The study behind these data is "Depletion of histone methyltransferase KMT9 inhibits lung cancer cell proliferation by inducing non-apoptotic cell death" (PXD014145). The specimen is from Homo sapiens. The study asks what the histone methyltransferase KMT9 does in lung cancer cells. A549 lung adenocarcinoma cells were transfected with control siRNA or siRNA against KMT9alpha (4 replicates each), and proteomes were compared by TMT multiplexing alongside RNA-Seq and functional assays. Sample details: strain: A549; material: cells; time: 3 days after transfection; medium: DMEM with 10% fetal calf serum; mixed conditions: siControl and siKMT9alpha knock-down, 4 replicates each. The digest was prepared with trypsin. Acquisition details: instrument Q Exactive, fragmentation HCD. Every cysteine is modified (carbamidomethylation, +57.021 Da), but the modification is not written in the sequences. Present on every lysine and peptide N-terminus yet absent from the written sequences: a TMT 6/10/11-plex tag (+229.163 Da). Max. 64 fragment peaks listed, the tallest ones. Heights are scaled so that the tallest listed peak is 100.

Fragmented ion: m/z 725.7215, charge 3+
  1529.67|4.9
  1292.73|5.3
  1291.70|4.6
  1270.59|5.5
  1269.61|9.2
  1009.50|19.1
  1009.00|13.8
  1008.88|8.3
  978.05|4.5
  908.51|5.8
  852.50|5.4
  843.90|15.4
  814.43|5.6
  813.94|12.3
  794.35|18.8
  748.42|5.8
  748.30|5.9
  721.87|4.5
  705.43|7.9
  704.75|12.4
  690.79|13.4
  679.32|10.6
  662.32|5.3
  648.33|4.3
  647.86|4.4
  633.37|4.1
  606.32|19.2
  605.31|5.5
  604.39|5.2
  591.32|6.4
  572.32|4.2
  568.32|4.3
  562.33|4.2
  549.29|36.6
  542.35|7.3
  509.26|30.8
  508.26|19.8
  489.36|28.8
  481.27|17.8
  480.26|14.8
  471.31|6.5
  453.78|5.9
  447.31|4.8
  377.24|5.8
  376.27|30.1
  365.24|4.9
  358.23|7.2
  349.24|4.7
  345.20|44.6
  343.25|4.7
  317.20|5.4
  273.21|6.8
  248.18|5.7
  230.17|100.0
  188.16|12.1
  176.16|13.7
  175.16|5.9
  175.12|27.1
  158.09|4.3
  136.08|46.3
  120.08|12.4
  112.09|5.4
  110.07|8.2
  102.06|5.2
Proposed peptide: FGDKPCCFTDLK [confident]
Mods: only the fixed ones | Molecular formula: C89[13C]12H158N19[15N]3O26S2 | Theoretical neutral mass: 2174.1473 Da | Precursor error: -2.1 ppm | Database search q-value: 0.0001
Identified fragments: 120.08 (imm(F)), 230.17 (cleaved tag), 349.24 (a(1)), 376.27 (y(1)), 377.24 (b(1)), 453.78 (b(4)++), 489.36 (y(2)), 549.29 (b(3)), 604.39 (y(3)), 705.43 (y(4)), 813.94 (y(9)++), 843.90 (b(10)++), 852.50 (y(5)), 1269.61 (y(8))